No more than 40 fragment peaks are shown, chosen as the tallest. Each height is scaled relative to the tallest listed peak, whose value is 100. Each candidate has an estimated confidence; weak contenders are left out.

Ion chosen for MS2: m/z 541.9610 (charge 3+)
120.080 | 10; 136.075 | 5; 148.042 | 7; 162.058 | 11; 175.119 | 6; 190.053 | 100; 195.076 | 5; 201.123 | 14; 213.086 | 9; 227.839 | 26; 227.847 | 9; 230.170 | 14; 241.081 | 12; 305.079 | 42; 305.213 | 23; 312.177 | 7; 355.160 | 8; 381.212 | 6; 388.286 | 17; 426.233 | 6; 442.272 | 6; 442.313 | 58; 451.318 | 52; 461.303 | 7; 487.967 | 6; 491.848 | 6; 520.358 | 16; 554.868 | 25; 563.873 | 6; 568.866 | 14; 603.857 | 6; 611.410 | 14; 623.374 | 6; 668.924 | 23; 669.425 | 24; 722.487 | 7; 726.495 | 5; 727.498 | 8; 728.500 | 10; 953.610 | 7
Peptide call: (ac)-M(ox)DLS(ph)GVK(tmtpro)K(tmtpro)
Match probability: 99%
Mods: acetylation on the N-terminus, oxidation on M1, phosphorylation on S4, a TMTpro tag on K7 and a TMTpro tag on K8; Bond coverage: 7 of 7; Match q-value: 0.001; Protein: RNA-binding protein with serine-rich domain 1 (RNPS1, Q15287); Protein positions: 1-8; Protein's organism: Homo sapiens; Order not fixed by the main ion series: none
Assigned peaks: 162.06 = a1, 190.05 = b1, 241.08 = b2-CH4SO, 305.08 = b2, 305.21 = intact tag, 442.31 = y2++, 451.32 = y1, 491.85 = y3++, 520.36 = y4++, 554.87 = y5-H3PO4++, 603.86 = y5++, 611.41 = y6-H3PO4++, 668.92 = y7-H3PO4++, 669.43 = y7-H3PO4++ 13C

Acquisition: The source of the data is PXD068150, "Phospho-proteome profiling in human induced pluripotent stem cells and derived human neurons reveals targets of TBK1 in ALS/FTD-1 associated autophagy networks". Sampled organism(s): Homo sapiens. The study identifies TBK1 phosphorylation targets linked to ALS/FTD by comparing isogenic induced pluripotent stem cell lines with different TBK1 genotypes, both as proliferating stem cells and as induced excitatory neurons. Samples were multiplexed with TMTpro 18-plex labels and analysed by phosphoproteomics normalised to protein abundance. Recorded for this sample: method: TMTpro 18-plex, Orbitrap HCD MS2. Protease used: trypsin. Dissociation method: HCD.